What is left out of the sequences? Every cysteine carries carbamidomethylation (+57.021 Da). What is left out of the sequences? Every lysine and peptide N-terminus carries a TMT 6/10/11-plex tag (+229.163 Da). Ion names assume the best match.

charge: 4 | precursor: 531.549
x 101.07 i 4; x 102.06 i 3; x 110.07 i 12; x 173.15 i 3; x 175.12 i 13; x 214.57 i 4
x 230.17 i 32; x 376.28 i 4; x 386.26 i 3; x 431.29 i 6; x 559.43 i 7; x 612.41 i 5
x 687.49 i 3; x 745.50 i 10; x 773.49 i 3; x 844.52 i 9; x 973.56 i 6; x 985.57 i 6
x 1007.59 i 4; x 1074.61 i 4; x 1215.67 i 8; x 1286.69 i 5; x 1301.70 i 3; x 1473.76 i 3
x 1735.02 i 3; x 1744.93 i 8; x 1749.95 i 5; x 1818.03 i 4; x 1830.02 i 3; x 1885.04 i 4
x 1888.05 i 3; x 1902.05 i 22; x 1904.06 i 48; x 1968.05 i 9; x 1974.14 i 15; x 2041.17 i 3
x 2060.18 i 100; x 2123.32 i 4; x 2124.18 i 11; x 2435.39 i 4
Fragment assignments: y1 = 175.12; y5 = 844.52; y6 = 973.56; y7 = 1074.61; b3 = 773.49; y3-NH3 = 612.41; y9-CH4SO = 1286.69; b5-CH4SO = 985.57; b7-CH4SO = 1215.67; a1 = 559.43; a3 = 745.50; Imm-Q = 101.07; Imm-E = 102.06; tag ion = 230.17
Proposed sequence: KGEM(ox)ETESQPKR
Probability correct: 90%
Runners-up: nothing close
Modifications: oxidation on M4
Calculated mass: 2122.1661 Da
Cleavages seen: 5 of 11
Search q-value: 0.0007
Protein match: PABIR family member 2 (PABIR2, Q7Z309)

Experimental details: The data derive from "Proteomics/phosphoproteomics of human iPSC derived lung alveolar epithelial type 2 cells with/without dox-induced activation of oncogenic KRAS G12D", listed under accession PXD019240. The origin of the sample is Homo sapiens. Experimental condition: strain: iPSC line with NKX2-1 GFP and SFTPC tdTomato reporters; material: iPSC-derived alveolar epithelial type 2 cells; genotype: doxycycline-inducible KRAS G12D in AAVS1; extract: whole proteome; tmt mix: doxycycline vs vehicle. Protein digestion was performed with trypsin. The instrument in this experiment was Q Exactive HF-X. Charge deconvolution was applied to those fragments whose charge was readable.